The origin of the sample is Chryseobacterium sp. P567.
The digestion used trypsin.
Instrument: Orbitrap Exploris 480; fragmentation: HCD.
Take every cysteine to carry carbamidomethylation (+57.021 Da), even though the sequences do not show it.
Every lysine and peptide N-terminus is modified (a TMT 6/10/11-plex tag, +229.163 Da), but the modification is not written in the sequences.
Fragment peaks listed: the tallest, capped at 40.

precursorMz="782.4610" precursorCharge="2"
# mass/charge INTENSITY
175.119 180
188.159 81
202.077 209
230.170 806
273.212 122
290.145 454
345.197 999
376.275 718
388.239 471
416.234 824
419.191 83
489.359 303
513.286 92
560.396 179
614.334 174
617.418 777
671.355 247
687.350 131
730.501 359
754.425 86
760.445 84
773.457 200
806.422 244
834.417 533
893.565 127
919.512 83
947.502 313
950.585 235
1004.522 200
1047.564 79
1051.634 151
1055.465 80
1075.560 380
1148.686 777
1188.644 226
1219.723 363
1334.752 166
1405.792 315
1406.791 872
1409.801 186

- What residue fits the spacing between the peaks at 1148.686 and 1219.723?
  The gap is 71.037, which matches alanine (A), residue mass 71.037.

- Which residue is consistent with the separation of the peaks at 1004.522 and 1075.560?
  A difference of 71.038 is observed; it matches alanine (A), residue mass 71.037.

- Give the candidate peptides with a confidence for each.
  DAPTGYIGAIK
Est. probability: 99%

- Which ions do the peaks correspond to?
  y1: 376.275
y2: 489.359
y3: 560.396
y4: 617.418
y5: 730.501
y6: 893.565
y7: 950.585
y8: 1051.634
y9: 1148.686
y10: 1219.723
b1: 345.197
b2: 416.234
b3: 513.286
b4: 614.334
b5: 671.355
b6: 834.417
b7: 947.502
b8: 1004.522
b9: 1075.560
b10: 1188.644
a2: 388.239
a6: 806.422
a7: 919.512
a9: 1047.564
prec-H2O++: 773.457
int. PTGY: 419.191
tag ion: 230.170

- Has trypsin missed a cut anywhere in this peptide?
  None present.

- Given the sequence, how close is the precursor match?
  The computed m/z is 782.4610; the error is therefore 0.0 ppm.